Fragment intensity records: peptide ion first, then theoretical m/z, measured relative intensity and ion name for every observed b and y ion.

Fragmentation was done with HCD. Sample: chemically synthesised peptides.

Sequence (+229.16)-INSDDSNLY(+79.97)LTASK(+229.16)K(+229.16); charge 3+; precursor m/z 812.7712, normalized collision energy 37
343.254 [0.73] <b1>
367.270 [0.17] <y2 2+>
376.276 [0.99] <y1>
410.786 [0.36] <y3 2+>
446.305 [0.56] <y4 2+>
457.297 [0.30] <b2>
496.829 [0.44] <y5 2+>
544.329 [0.16] <b3>
553.371 [0.32] <y6 2+>
659.356 [0.68] <b4>
674.886 [0.30] <y7 2+>
731.428 [0.18] <y8 2+>
733.534 [0.09] <y2>
774.383 [1.00] <b5>
788.449 [0.10] <y9 2+>
820.566 [0.48] <y3>
831.965 [0.45] <y10 2+>
861.415 [0.33] <b6>
889.479 [0.24] <y11 2+>
891.603 [0.39] <y4>
975.458 [0.87] <b7>
990.508 [0.13] <y13 2+>
992.650 [0.54] <y5>
1047.530 [0.09] <y14 2+>
1088.542 [0.36] <b8>
1105.734 [0.34] <y6>
1331.572 [0.13] <b9>
1348.764 [0.10] <y7>
1444.656 [0.07] <b10>

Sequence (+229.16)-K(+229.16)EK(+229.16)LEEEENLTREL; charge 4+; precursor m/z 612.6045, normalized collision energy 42
132.102 [0.23] <y1>
261.145 [0.06] <y2>
294.218 [0.24] <b1 2+>
358.581 [0.45] <b3 3+>
358.739 [0.46] <b2 2+>
396.276 [0.33] <b4 3+>
417.246 [0.26] <y3>
439.290 [1.00] <b5 3+>
482.304 [0.77] <b6 3+>
518.293 [0.94] <y4>
525.318 [0.97] <b7 3+>
537.368 [0.10] <b3 2+>
568.333 [0.96] <b8 3+>
587.428 [0.17] <b1>
593.910 [0.13] <b4 2+>
606.347 [0.90] <b9 3+>
631.377 [0.49] <y5>
644.042 [0.10] <b10 3+>
658.431 [0.26] <b5 2+>
677.724 [0.14] <b11 3+>
716.471 [0.08] <b2>
722.953 [0.20] <b6 2+>
745.420 [0.76] <y6>
787.474 [0.36] <b7 2+>
851.995 [0.21] <b8 2+>
874.463 [0.37] <y7>
909.017 [0.45] <b9 2+>
930.991 [0.07] <y13 2+>
1003.505 [0.28] <y8>
1132.548 [0.21] <y9>
1261.591 [0.22] <y10>
1374.675 [0.06] <y11>

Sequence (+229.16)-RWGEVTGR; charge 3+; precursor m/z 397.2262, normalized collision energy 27
167.098 [0.06] <y3 2+>
175.119 [0.33] <y1>
193.639 [0.28] <b1 2+>
216.632 [0.09] <y4 2+>
232.140 [0.23] <y2>
286.679 [0.06] <b2 2+>
315.190 [0.07] <b3 2+>
333.188 [1.00] <y3>
379.711 [0.65] <b4 2+>
386.271 [0.09] <b1>
402.704 [0.01] <y7 2+>
429.245 [0.20] <b5 2+>
432.257 [0.90] <y4>
479.769 [0.36] <b6 2+>
508.280 [0.62] <b7 2+>
561.299 [0.11] <y5>
618.321 [0.11] <y6>
804.400 [0.08] <y7>

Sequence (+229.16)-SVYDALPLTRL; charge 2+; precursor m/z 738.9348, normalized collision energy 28
288.203 [0.04] <y2>
317.202 [0.25] <b1>
389.251 [0.02] <y3>
416.271 [0.29] <b2>
579.334 [0.10] <b3>
599.388 [0.19] <y5>
673.388 [0.40] <b10 2+>
694.361 [1.00] <b4>
712.472 [0.06] <y6>
765.398 [0.18] <b5>
783.509 [0.82] <y7>
878.482 [0.37] <b6>
898.536 [0.05] <y8>
1061.599 [0.12] <y9>
1088.619 [0.03] <b8>
1160.667 [0.06] <y10>
1189.667 [0.02] <b9>

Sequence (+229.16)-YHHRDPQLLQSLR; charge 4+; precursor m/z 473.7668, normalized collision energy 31
175.119 [0.22] <y1>
252.150 [0.02] <y4 2+>
265.650 [0.01] <b2 2+>
288.203 [0.04] <y2>
308.692 [0.02] <y5 2+>
313.498 [0.06] <b5 3+>
345.849 [0.02] <b6 3+>
375.235 [0.26] <y3>
388.535 [0.39] <b7 3+>
393.234 [0.05] <b1>
412.230 [0.03] <b4 2+>
426.230 [0.07] <b8 3+>
454.925 [0.03] <y11 3+>
463.924 [0.01] <b9 3+>
469.743 [0.24] <b5 2+>
503.294 [0.70] <y4>
518.270 [0.05] <b6 2+>
530.292 [0.07] <b2>
573.316 [0.02] <b12 3+>
582.299 [1.00] <b7 2+>
613.354 [0.02] <y10 2+>
616.378 [0.26] <y5>
638.841 [0.48] <b8 2+>
681.884 [0.05] <y11 2+>
695.383 [0.10] <b9 2+>
729.462 [0.09] <y6>
938.479 [0.01] <b5>
954.573 [0.01] <y8>

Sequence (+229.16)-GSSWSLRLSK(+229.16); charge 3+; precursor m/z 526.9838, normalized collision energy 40
287.192 [0.11] <b1>
366.750 [0.06] <y4 2+>
374.224 [0.17] <b2>
376.276 [0.46] <y1>
423.292 [0.09] <y5 2+>
461.256 [0.51] <b3>
463.308 [1.00] <y2>
466.808 [0.06] <y6 2+>
502.280 [0.30] <b7 2+>
558.822 [0.02] <b8 2+>
559.848 [0.07] <y7 2+>
576.392 [0.85] <y3>
602.338 [0.09] <b9 2+>
603.364 [0.08] <y8 2+>
646.880 [0.09] <y9 2+>
647.335 [0.44] <b4>
732.493 [0.02] <y4>
734.367 [0.70] <b5>
845.577 [0.01] <y5>
847.451 [0.16] <b6>
1003.552 [0.01] <b7>
1203.668 [0.01] <b9>